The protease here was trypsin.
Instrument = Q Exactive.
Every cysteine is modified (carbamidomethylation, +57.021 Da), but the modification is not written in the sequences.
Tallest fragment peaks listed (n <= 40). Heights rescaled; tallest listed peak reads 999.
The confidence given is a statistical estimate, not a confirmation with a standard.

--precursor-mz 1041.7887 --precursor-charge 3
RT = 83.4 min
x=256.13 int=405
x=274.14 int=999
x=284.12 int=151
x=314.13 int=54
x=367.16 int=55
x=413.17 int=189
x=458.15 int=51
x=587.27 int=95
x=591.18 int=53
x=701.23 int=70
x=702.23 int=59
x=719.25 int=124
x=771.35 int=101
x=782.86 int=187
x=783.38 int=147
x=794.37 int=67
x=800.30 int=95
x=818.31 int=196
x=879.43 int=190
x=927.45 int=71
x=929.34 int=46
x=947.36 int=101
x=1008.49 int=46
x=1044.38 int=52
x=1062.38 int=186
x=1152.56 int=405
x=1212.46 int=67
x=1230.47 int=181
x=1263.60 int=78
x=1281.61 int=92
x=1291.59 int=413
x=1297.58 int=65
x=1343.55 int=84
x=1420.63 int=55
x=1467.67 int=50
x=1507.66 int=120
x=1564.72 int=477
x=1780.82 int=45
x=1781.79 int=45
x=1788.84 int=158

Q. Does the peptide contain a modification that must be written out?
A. Nope.

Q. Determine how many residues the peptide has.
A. Peptide length = 30 residues.

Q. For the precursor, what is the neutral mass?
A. 3122.344 Da, the result of (m/z minus 1.00728) times 3.

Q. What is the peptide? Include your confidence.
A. DGSSEDQVEDPALSEPGEEPQRPSPSEPGT, very strong

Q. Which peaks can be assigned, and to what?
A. y3-18 (256.13), y3 (274.14), internal DPA (284.12), internal SEP (314.13), internal EDPA (413.17), b5-18 (458.15), y6 (587.27), b6 (591.18), b7-18 (701.23), b7 (719.25), y8 (771.35), y15(2+) (782.86), b8-18 (800.30), b8 (818.31), y9 (927.45), b9-18 (929.34), b9 (947.36), b10-18 (1044.38), b10 (1062.38), y11 (1152.56), b12-18 (1212.46), b12 (1230.47), y12-18 (1263.60), y12 (1281.61), b13 (1343.55), y14 (1467.67), y15 (1564.72)

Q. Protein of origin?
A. Protein phosphatase 1 regulatory subunit 1B (EGK_08631, G7NI17, Macaca mulatta), residues 186 to 215 (other genes whose proteins hold it: 1).

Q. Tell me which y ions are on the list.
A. y3, y6, y8, y9, y11, y12, y14 and y15.